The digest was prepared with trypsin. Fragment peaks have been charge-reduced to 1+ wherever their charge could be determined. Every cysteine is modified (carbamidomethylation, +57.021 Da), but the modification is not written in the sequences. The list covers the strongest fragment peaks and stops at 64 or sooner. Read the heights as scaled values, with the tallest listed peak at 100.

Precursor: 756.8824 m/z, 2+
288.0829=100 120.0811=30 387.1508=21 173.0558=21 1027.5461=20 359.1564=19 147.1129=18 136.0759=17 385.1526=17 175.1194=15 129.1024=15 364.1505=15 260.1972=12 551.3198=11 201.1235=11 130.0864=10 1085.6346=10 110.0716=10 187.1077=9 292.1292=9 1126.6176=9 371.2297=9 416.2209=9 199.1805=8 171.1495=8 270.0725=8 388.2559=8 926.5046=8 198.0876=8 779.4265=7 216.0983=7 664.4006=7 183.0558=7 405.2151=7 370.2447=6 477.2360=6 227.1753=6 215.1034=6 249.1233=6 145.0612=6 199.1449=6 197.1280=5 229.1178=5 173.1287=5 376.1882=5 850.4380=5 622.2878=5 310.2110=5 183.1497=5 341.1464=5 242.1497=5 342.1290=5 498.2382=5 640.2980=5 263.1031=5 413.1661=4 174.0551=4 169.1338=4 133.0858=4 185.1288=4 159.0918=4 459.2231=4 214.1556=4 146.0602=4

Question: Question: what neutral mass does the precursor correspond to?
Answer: 1511.750 Da = 2 × (m/z − 1.00728).

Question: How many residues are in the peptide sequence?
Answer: Residue count: 13.

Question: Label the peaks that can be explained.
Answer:
120.0811: imm(F)
129.1024: y1-H2O
130.0864: y1-NH3
136.0759: imm(Y)
145.0612: a2
147.1129: y1
171.1495: int. VV-CO
173.0558: b2
173.1287: int. VT-CO
187.1077: int. DV-CO
199.1449: int. VV
201.1235: int. VT
214.1556: int. QI-CO
215.1034: int. DV
229.1178: int. DL
242.1497: int. QI
249.1233: int. TF
260.1972: y2
263.1031: int. FD
270.0725: b3-H2O
288.0829: b3
292.1292: int. YQ
359.1564: a4
364.1505: int. TFD
370.2447: y3-H2O
371.2297: y3-NH3
376.1882: int. FDL
387.1508: b4
388.2559: y3
405.2151: int. LYQ
477.2360: int. TFDL
551.3198: y4
664.4006: y5
779.4265: y6
926.5046: y7
1027.5461: y8
1126.6176: y9

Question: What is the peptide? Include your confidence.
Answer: N(+0.98)GDVVTFDLYQIK [almost certain, 98%]

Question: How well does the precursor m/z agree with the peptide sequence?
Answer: The computed m/z is 756.8827; the error is therefore -0.3 ppm.

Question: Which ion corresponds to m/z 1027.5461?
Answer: That's y8 at m/z 1027.5461, in other words the last 8 residues (TFDLYQIK), charge 1+.

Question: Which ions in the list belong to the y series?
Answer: y1, y2, y3, y4, y5, y6, y7, y8 and y9.

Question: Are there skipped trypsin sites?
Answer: Zero.